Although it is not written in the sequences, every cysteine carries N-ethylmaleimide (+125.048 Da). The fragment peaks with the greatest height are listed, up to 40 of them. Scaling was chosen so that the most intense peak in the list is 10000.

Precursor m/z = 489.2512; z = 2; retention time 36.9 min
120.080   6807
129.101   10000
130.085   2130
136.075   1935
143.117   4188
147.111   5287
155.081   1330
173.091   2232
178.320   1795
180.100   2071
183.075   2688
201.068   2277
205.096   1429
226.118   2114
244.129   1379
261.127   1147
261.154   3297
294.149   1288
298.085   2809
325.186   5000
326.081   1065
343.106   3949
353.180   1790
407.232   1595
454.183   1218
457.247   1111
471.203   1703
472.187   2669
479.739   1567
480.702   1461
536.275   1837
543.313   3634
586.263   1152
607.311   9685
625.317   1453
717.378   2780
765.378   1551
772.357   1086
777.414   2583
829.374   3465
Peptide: EAGIAELM[Oxidation]K, 0.99
Elemental formula: C41H72N10O15S
Theoretical neutral mass: 976.4899 Da
Bonds covered: 6 of 8
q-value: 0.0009
Ions assigned:
  129.101 y1-H2O
  130.085 y1-NH3
  147.111 y1
  173.091 a2
  183.075 b2-H2O
  294.149 y2
  353.180 b4-H2O
  407.232 y3
  536.275 y4
  543.313 y5-CH4SO
  607.311 y5
  777.414 y7

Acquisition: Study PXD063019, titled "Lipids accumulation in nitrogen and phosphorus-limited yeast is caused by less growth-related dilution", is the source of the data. The study's record names Yarrowia lipolytica and Rhodotorula toruloides. Recorded for this sample: strain: IFO0880; material: cells; method: label-free data-dependent acquisition, Orbitrap Fusion Lumos. The digest was prepared with trypsin. The technique used to fragment the peptides was HCD.